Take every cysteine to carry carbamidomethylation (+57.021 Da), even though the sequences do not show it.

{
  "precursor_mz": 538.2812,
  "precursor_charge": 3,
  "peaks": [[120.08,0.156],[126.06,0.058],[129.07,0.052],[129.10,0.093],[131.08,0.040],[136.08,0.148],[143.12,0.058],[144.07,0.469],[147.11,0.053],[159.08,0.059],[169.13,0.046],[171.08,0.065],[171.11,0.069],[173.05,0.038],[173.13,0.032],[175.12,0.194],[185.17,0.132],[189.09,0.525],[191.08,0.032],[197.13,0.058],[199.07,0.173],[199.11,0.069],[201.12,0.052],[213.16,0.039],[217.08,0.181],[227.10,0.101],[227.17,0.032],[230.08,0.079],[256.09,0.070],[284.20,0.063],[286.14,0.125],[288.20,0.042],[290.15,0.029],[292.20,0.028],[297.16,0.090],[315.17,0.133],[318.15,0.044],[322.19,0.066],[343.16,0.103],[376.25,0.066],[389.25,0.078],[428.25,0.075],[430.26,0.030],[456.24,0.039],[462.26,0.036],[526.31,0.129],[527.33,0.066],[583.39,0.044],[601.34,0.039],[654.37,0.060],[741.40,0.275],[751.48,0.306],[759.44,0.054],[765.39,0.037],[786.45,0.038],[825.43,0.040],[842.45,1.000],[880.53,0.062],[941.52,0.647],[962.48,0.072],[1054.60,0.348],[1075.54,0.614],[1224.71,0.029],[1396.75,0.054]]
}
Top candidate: DTGDGLLVTSQHTIR
Chance of being right: 99%
Close rivals: none close
Chemical formula: C67H113N21O25 | Theoretical neutral mass: 1611.8216 Da | Precursor mass error: +0.1 ppm | Share of listed intensity explained: 59% | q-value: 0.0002 | Protein match: Polyketide cyclase (SRIMR7_02440, A0ABY3YTB5) | Residues: 255-269 | Taxon: Streptomyces rimosus | Neutral mass: 1611.822 Da | Residues whose order the peaks leave open: D1-T2, G3-D4, G5-L6
Peak labels: {"175.12": "y1", "288.20": "y2", "389.25": "y3", "526.31": "y4", "654.37": "y5", "741.40": "y6", "842.45": "y7", "941.52": "y8", "1054.60": "y9", "1224.71": "y11", "1396.75": "y13", "217.08": "b2", "825.43": "y7-NH3", "462.26": "y8-H2O(2+)", "199.07": "b2-H2O", "256.09": "b3-H2O", "189.09": "a2", "131.08": "internal TG-CO", "143.12": "internal GL-CO", "159.08": "internal TG", "171.11": "internal GL", "173.05": "internal GD", "173.13": "internal VT-CO", "185.17": "internal LV-CO", "201.12": "internal VT", "213.16": "internal LV", "227.17": "internal LL", "230.08": "internal GDG", "284.20": "internal GLL", "286.14": "internal DGL", "343.16": "internal GDGL"}

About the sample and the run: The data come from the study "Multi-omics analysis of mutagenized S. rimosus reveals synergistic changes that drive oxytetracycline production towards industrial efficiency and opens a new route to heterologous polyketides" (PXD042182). Species sampled: Streptomyces rimosus subsp. rimosus. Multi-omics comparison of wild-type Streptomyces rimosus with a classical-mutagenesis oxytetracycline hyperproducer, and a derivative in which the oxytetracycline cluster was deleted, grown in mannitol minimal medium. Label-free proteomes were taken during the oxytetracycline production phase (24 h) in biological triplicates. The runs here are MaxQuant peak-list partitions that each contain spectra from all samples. Recorded for this sample: material: cells. Digestion of the proteins employed trypsin. Which instrument? Q Exactive HF. Note that fragments of known charge are reported as if singly charged.